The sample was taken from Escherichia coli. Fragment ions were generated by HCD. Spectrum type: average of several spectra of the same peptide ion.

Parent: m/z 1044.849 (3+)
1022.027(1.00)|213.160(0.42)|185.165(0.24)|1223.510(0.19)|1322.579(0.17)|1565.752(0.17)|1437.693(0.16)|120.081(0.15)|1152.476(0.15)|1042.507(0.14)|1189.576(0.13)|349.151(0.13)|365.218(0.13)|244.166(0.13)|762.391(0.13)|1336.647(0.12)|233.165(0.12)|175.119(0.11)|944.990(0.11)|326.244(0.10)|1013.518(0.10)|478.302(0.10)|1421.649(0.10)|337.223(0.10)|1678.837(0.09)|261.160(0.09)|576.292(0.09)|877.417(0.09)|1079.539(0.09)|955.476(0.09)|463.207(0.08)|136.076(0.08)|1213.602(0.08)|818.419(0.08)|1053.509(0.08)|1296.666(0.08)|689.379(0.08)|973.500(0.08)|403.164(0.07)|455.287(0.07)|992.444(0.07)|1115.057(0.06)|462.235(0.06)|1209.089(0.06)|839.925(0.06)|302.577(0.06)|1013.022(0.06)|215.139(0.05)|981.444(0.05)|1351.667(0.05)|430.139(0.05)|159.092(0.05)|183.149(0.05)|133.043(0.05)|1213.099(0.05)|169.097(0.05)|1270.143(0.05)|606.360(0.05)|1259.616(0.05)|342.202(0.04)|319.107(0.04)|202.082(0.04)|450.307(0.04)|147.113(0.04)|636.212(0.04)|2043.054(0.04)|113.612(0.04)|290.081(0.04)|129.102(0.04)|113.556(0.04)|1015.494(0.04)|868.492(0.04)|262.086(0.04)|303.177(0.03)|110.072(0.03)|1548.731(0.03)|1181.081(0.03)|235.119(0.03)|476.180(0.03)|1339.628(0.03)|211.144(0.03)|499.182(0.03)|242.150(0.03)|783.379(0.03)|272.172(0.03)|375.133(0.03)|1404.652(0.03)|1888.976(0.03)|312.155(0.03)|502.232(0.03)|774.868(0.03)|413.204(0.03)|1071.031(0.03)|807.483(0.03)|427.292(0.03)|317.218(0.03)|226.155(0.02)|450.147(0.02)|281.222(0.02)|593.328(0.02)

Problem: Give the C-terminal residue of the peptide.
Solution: Arginine (R).

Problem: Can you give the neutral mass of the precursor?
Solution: (m/z − 1.00728) × 3 = 3131.525 Da.

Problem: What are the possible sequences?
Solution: LVIEC[Carbamidomethyl]TGMADPGPIIQTFFSHEILC[Carbamidomethyl]QR (99%)

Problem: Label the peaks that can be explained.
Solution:
y17++	1022.027
b2	213.160
a2	185.165
y12	1565.752
y11	1437.693
Imm-F	120.081
y8	1042.507
y9	1189.576
PGPI internal	365.218
y10	1336.647
y1	175.119
y15++	944.990
b3	326.244
y17-NH3++	1013.518
PGPII internal	478.302
y13	1678.837
y4	576.292
y18++	1079.539
y7	955.476
y3	463.207
y6	818.419
y5	689.379
y16++	973.500
IEC[Carbamidomethyl] internal	403.164
b4	455.287
y19++	1115.057
y21++	1209.089
y13++	839.925
y17-H2O++	1013.022
PI-CO internal	183.149
Imm-C(cam)	133.043
PGPIIQ internal	606.360
y22++	1259.616
VIE internal	342.202
C[Carbamidomethyl]TG internal	319.107
y17	2043.054
EC[Carbamidomethyl] internal	290.081
C[Carbamidomethyl]T internal	262.086
y2	303.177
Imm-H	110.072
y12-NH3	1548.731
y23++	1339.628
PI internal	211.144
IQ internal	242.150
y12++	783.379
GMAD internal	375.133
y15	1888.976
VIEC[Carbamidomethyl] internal	502.232
y12-NH3++	774.868
y18-NH3++	1071.031
a4	427.292
C[Carbamidomethyl]TGM internal	450.147